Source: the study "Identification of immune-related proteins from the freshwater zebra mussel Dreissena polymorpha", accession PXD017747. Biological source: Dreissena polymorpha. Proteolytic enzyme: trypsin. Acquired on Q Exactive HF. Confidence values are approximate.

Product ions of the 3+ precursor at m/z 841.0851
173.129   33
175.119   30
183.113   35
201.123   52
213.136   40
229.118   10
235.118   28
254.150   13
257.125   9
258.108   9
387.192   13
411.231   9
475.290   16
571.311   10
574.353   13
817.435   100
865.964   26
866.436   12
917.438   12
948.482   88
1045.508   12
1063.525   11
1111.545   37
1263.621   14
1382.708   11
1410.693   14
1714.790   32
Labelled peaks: y5 at 475.290, y6 +V at 574.353, y9 +GGE at 817.435, y10 +M at 948.482, y11 +Y at 1111.545, y17 at 1714.790, b2 +VT at 201.123, b4 +AD at 387.192, b6 +AI at 571.311, b13 at 1263.621, b14 +F at 1410.693, y18-H2O++ at 917.438, b2-H2O at 183.113, b3-H2O at 254.150, a2 at 173.129, a14 at 1382.708, EV internal at 229.118, HP internal at 235.118, ADA internal at 258.108
Candidate: VTADAIVHPTGSNFYMGGEVGSAIK, probability 0.90
Chemical formula: C111H173N29O36S
Precursor mass error: +0.6 ppm
Matched intensity: 78%
Cleavages seen: 10 of 24
Taxon: Dreissena polymorpha
Precursor neutral mass: 2520.233 Da
Order not shown by the fragments: V1-T2, A3-D4, A5-I6, V7-H8, P9-N13, G17-E19, G21-K25